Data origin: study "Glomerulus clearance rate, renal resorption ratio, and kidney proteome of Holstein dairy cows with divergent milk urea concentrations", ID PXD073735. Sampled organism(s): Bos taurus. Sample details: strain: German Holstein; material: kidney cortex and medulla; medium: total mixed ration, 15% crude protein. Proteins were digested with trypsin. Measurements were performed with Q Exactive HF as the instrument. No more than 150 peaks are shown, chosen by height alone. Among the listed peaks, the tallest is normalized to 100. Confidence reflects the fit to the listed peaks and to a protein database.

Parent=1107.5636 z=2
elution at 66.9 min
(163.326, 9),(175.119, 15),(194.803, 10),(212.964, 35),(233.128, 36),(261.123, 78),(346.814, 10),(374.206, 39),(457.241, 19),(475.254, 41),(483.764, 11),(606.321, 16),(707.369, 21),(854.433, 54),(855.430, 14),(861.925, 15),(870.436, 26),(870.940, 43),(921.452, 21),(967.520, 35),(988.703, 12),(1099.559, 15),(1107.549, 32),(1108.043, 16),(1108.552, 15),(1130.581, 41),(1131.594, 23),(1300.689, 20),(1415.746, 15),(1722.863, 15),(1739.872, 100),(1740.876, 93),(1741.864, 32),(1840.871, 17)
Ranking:
- PYLTPNNNGLYIFTGSSTVR - very strong
Mods: none
Chemical formula: C100H152N26O31
Calculated monoisotopic mass: 2213.1117 Da
Share of listed intensity explained: 73%
Cleavages seen: 10 of 19
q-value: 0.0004
Species: Bos taurus
Residues the ladder does not order: P1-Y2, P5-N8, G9-L10, G15-V19
Fragment ions: y1 175.119, y6 606.321, y7 707.369, y8 854.433, y9 967.520, y10 1130.581, y12 1300.689, y16 1739.872, y16²⁺ 870.436, b2 261.123, b3 374.206, b4 475.254, y16-NH3²⁺ 861.925, b4-H2O 457.241, a2 233.128, y8 iso1 855.430, y16²⁺ iso1 870.940, y10 iso1 1131.594, y16 iso1 1740.876